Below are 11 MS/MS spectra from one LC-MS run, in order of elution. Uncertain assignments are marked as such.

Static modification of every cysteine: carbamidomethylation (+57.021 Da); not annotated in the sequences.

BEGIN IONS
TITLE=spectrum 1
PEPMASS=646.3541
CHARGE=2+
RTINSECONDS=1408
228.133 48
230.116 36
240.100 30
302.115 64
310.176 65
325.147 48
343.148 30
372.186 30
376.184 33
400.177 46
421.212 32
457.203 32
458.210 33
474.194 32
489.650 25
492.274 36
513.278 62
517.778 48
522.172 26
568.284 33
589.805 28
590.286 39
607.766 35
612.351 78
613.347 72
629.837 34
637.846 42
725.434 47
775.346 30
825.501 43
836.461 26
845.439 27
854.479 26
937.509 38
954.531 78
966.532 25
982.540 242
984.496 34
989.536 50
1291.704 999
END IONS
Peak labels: {"310.176": "y2", "513.278": "b4", "612.351": "b5", "725.434": "b6", "854.479": "b7", "982.540": "b8", "421.212": "y3-17", "836.461": "b7-18", "637.846": "p-17(2+)", "1291.704": "p"}
Shortlist:
#1 RVQEVLQ[Deamidated]QYK, 0.95
Chemical formula: C57H94N16O18
Measured neutral mass: 1290.694 Da
Stretches of unproven order: R1-E4, Y9-K10

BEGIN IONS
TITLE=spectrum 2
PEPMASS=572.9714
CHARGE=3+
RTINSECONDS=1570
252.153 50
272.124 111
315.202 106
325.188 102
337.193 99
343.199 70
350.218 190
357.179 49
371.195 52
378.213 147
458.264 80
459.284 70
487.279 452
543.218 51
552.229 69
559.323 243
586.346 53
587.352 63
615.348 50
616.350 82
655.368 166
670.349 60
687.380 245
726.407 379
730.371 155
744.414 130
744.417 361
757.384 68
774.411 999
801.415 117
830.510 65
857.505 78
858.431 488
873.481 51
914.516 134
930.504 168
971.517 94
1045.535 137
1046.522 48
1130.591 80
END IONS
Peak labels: {"914.516": "y8", "687.380": "b8", "670.349": "y6-17", "272.124": "b3-18"}
Shortlist:
#1 TTSAIAAADARELAAQR selected as M+1, 0.60
#2 none of these, 0.40
Measured neutral mass: 1715.892 Da (M+1 peak)

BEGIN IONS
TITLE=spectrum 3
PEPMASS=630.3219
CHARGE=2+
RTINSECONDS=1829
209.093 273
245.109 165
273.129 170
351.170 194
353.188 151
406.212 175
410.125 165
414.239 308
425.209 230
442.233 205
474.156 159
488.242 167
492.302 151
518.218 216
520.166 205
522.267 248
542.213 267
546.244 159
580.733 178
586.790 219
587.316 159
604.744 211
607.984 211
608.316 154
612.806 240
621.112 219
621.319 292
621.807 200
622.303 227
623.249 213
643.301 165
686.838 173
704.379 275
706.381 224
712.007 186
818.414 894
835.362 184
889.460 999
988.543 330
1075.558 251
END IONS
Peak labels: {"492.302": "y4", "704.379": "y6", "818.414": "y7", "889.460": "y8", "1075.558": "y10", "442.233": "b5", "353.188": "b4-18", "414.239": "a5", "621.319": "p-18(2+)", "621.807": "p-17(2+)", "622.303": "p-17(2+) 13C"}
Shortlist:
#1 SPSVANPN[Deamidated]VAFR, 0.85
#2 none of these, 0.15
Chemical formula: C55H86N16O18
Measured neutral mass: 1258.629 Da
Stretches of unproven order: S1-P2, S3-V4, P7-N8, V9-R12

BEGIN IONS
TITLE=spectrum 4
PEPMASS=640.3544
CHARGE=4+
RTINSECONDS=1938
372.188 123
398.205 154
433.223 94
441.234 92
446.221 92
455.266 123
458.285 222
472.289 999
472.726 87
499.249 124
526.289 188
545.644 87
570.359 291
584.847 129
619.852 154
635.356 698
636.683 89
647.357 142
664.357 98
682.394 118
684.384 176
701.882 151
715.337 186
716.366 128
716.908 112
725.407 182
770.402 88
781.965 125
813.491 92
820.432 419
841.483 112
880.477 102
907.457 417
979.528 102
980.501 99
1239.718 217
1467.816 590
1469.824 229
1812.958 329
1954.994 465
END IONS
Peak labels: {"472.289": "y4", "635.356": "y5", "820.432": "y7", "907.457": "y8", "570.359": "b6", "841.483": "b9", "619.852": "b13(2+)", "1467.816": "b15", "455.266": "y4-17", "725.407": "b15-18(2+)", "398.205": "internal-PTAQ", "499.249": "internal-PTAQT"}
Shortlist:
#1 IKGASIN[Deamidated]GVKPTAQTIASGQYPLSR, 0.80
#2 none of these, 0.20
Measured neutral mass: 2557.388 Da

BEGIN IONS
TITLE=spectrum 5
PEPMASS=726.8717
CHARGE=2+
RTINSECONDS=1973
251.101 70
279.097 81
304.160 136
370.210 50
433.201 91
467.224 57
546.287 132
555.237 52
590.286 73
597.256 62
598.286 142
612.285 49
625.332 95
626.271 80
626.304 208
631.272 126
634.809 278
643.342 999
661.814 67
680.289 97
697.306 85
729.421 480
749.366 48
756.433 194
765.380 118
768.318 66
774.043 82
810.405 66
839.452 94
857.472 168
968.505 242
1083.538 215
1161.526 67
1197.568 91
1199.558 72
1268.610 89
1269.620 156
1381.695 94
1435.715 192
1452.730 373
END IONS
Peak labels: {"304.160": "y2", "433.201": "y3", "546.287": "y4", "643.342": "y5", "756.433": "y6", "857.472": "y7", "968.505": "y8", "1083.538": "y9", "1197.568": "y10", "1268.610": "y11", "634.809": "y11(2+)", "1381.695": "y12", "370.210": "b4", "697.306": "b7", "810.405": "b8", "625.332": "y5-18", "626.304": "y5-17", "839.452": "y7-18", "590.286": "y10-18(2+)", "467.224": "b5-18", "680.289": "b7-17", "1452.730": "p"}
Shortlist:
#1 AIANDE[Dehydrated]TLPLEER, 0.55
#2 AIAND[Dehydrated]ETLPLEER, 0.15
#3 AIANDET[Dehydrated]LPLEER, 0.15
The site of the modification is ambiguous.
Measured neutral mass: 1451.729 Da

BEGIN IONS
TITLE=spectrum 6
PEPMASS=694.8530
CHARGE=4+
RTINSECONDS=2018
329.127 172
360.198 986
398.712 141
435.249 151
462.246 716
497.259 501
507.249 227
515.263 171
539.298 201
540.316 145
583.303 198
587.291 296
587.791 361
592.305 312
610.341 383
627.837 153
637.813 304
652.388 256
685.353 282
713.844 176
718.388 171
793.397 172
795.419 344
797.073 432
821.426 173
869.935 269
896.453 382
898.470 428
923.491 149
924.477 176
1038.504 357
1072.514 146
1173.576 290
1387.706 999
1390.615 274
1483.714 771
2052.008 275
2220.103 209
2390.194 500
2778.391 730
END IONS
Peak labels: {"360.198": "y3", "497.259": "y4", "610.341": "y5", "795.419": "y7", "923.491": "y9", "462.246": "y9(2+)", "1038.504": "y10", "713.844": "y14(2+)", "1483.714": "y15", "797.073": "y23(3+)", "869.935": "b17(2+)", "329.127": "internal-PAC"}
Shortlist:
#1 MAGKPACTLLHLGPGYAN[Deamidated]GAANLHNAR, 0.90
Chemical formula: C119H190N38O35S2
Measured neutral mass: 2775.383 Da
Stretches of unproven order: M1-K4, P5-L12, P14-A17, G19-A20, A21-N22, N25-R27

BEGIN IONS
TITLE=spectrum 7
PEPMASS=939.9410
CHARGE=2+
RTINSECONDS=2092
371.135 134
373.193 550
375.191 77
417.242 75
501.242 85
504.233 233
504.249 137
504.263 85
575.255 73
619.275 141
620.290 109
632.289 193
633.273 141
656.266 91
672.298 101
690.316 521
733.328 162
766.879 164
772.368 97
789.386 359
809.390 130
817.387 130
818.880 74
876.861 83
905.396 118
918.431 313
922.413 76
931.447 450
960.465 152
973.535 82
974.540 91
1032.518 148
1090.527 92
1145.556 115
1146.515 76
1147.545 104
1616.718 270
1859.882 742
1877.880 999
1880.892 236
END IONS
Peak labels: {"504.249": "y5", "619.275": "y6", "690.316": "y7", "789.386": "y8", "918.431": "y9", "1145.556": "y11", "817.387": "y15(2+)", "373.193": "b3", "504.233": "b4", "632.289": "b5", "733.328": "b6", "960.465": "b8", "672.298": "y7-18", "772.368": "y8-17", "1616.718": "y15-17", "1877.880": "p"}
Shortlist:
#1 MIQMQTNLEVADNSGAR selected as M+1, 0.90
Chemical formula: C75H128N24O28S2
Measured neutral mass: 1877.867 Da (M+1 peak)
Stretches of unproven order: M1-I2, N7-L8, N13-R17

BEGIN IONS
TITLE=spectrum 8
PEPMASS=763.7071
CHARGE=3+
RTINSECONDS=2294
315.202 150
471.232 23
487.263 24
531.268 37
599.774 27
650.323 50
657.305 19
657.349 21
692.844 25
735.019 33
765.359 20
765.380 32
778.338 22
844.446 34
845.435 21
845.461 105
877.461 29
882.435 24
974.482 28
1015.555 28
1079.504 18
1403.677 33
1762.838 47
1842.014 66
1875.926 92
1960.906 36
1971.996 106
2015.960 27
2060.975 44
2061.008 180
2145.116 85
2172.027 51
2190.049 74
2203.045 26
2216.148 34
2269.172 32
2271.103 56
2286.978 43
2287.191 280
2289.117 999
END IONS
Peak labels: {"487.263": "y5", "650.323": "y6", "877.461": "y8", "1762.838": "y15", "1875.926": "y16", "2061.008": "y18", "2190.049": "y19", "599.774": "b10(2+)", "2172.027": "y19-18", "2289.117": "p"}
Shortlist:
#1 VENALDKDYQTILNYGTPGR with a sodium ion in place of a proton (+21.982 Da) (unlocalised), 0.40
#2 none of these, 0.60
Measured neutral mass: 2288.099 Da

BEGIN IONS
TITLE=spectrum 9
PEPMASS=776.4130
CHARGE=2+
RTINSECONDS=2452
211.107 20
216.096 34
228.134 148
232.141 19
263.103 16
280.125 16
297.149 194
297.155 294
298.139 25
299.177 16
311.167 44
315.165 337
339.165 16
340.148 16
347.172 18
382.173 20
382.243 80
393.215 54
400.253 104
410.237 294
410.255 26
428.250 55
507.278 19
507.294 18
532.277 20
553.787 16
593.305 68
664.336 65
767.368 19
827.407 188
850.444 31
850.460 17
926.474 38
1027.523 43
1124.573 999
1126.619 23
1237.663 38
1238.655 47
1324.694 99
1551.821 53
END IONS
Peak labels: {"232.141": "y2", "347.172": "y3", "593.305": "y5", "664.336": "y6", "827.407": "y7", "926.474": "y8", "1027.523": "y9", "1124.573": "y10", "1237.663": "y11", "1324.694": "y12", "228.134": "b2", "315.165": "b3", "428.250": "b4", "553.787": "y10-18(2+)", "211.107": "b2-17", "297.155": "b3-18", "298.139": "b3-17", "410.237": "b4-18", "507.294": "b5-18", "400.253": "a4", "1551.821": "p", "216.096": "internal-QS", "532.277": "internal-PTVYA"}
Shortlist:
#1 VQSIPTVYAFVDGR, 0.99
Chemical formula: C71H110N18O21
Measured neutral mass: 1550.811 Da
Stretches of unproven order: V1-Q2, F10-V11, G13-R14

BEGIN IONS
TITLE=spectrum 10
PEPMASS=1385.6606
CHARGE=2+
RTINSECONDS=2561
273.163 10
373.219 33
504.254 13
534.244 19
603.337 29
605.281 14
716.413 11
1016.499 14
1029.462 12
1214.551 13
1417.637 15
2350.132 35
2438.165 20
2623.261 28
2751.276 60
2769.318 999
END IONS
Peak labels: {"373.219": "y3", "504.254": "y4", "603.337": "y5", "716.413": "y6", "1029.462": "b10", "1417.637": "b13", "2769.318": "p"}
Shortlist:
#1 LAIMDQDGANPQYLTDGSYIVMTPR selected as M+1, 0.80
#2 none of these, 0.20
Measured neutral mass: 2769.307 Da (M+1 peak)

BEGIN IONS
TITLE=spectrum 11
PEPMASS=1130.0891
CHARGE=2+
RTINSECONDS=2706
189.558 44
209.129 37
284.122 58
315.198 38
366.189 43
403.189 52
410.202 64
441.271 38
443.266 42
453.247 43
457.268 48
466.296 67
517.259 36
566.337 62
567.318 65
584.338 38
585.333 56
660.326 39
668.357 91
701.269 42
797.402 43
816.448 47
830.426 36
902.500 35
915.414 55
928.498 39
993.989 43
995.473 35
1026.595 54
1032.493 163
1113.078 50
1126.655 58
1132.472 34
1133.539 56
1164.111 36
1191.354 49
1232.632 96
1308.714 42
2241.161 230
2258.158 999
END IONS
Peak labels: {"315.198": "y3", "517.259": "y5", "830.426": "y8", "1032.493": "y10", "1133.539": "y11", "584.338": "b6", "1026.595": "b10", "453.247": "b5-18", "566.337": "b6-18", "567.318": "b6-17", "668.357": "b7-17", "797.402": "b8-17", "284.122": "internal-DPA", "441.271": "internal-ELVV", "457.268": "internal-LTEL"}
Shortlist:
#1 VANSVLTELVVTDSIEASDPAK selected as M+1, 0.30
#2 VAN[Deamidated]SVLTELVVTDSIEASDPAK, 0.25
#3 none of these, 0.45
The extra dalton could be deamidation or an isotope peak.
Measured neutral mass: 2258.164 Da (M+1 peak)

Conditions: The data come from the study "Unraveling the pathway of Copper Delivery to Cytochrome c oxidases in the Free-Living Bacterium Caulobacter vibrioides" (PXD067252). Sample: Caulobacter vibrioides NA1000. Conditions of this sample: strain: NA1000; material: whole cells. The proteins underwent trypsin digestion. Mass spectrometer: timsTOF Pro.